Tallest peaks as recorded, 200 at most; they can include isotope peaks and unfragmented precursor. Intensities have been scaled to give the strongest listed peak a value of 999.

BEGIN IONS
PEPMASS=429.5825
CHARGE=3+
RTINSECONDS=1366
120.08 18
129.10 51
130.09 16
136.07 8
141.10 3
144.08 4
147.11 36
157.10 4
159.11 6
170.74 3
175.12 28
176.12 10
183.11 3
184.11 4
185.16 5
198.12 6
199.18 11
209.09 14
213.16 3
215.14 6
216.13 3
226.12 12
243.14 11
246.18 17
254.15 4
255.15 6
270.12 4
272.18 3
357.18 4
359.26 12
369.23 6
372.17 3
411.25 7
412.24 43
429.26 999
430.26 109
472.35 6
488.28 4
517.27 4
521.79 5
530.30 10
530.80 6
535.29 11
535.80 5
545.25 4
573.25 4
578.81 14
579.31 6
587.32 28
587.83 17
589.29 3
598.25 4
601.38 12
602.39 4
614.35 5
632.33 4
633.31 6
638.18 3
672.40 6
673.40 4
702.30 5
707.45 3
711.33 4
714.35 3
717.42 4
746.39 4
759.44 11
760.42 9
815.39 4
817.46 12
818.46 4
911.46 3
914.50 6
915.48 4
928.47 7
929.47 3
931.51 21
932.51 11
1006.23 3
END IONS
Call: INKNSEELLVK (secure)
Mods: none
Calculated mass: 1285.7242 Da
Precursor mass error: +1.2 ppm
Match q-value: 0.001
Order not shown by the fragments: S5-E6
Peak annotations:
129.10: y1-18
130.09: y1-17
147.11: y1
246.18: y2
357.18: int NKN
359.26: y3
472.35: y4
521.79: y9-17(2+)
530.30: y9(2+)
530.80: y9(2+)+i
578.81: y10-17(2+)
579.31: y10-17(2+)+i
587.32: y10(2+)
587.83: y10(2+)+i
601.38: y5
602.39: y5+i
815.39: b7
817.46: y7
818.46: y7+i
928.47: b8
929.47: b8+i
931.51: y8
932.51: y8+i

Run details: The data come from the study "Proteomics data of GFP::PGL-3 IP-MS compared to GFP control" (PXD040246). Taxonomy: Caenorhabditis elegans. Experimental condition: material: embryos; treatment: heat stress (26 °C); extract: GFP-Trap immunoprecipitation. Peptides were produced with trypsin as the protease. These are HCD spectra acquired on Orbitrap Exploris 480.